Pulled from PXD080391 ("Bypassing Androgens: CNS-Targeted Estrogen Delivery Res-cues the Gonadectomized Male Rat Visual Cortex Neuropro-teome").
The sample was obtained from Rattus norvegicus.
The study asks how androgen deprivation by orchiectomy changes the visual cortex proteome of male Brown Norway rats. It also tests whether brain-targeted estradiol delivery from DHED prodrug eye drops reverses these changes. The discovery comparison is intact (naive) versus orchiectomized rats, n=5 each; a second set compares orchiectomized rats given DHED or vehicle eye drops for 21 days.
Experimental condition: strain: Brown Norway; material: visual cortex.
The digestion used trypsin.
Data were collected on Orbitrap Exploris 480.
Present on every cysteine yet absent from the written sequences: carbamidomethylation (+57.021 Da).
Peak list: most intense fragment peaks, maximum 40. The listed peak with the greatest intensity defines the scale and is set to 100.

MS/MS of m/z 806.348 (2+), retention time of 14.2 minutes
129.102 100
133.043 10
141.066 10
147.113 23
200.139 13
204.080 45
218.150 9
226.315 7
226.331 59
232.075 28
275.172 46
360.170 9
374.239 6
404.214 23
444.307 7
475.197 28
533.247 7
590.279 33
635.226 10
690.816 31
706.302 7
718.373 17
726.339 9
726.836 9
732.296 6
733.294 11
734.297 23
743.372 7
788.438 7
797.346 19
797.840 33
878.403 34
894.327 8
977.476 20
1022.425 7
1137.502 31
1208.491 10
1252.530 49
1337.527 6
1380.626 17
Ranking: {"CAKDCVCKGEEGAK": "secure"}
Modified residues: only the fixed ones | Calculated monoisotopic mass: 1610.6851 Da | Explained intensity: 86% | Cleavages seen: 12 of 13 | Neutral mass: 1610.681 Da | Residues the ladder does not order: G9-E10
Fragment assignments:
129.102 100 y1-H2O+
133.043 10 a1+
141.066 10 none
147.113 23 y1+
200.139 13 y2-H2O+
204.080 45 a2+
218.150 9 y2+
226.315 7 none
226.331 59 none
232.075 28 b2+
275.172 46 y3+
360.170 9 b3+
374.239 6 none
404.214 23 y4+
444.307 7 none
475.197 28 b4+
533.247 7 none
590.279 33 y6+
635.226 10 b5+
690.816 31 y12++
706.302 7 a6+
718.373 17 y7+
726.339 9 y13++
726.836 9 y13++ 13C
732.296 6 none
733.294 11 b13++
734.297 23 b6+
743.372 7 none
788.438 7 none
797.346 19 precursor-H2O++
797.840 33 precursor-NH3++
878.403 34 y8+
894.327 8 b7+
977.476 20 y9+
1022.425 7 b8+
1137.502 31 y10+
1208.491 10 b10+
1252.530 49 y11+
1337.527 6 b11+
1380.626 17 y12+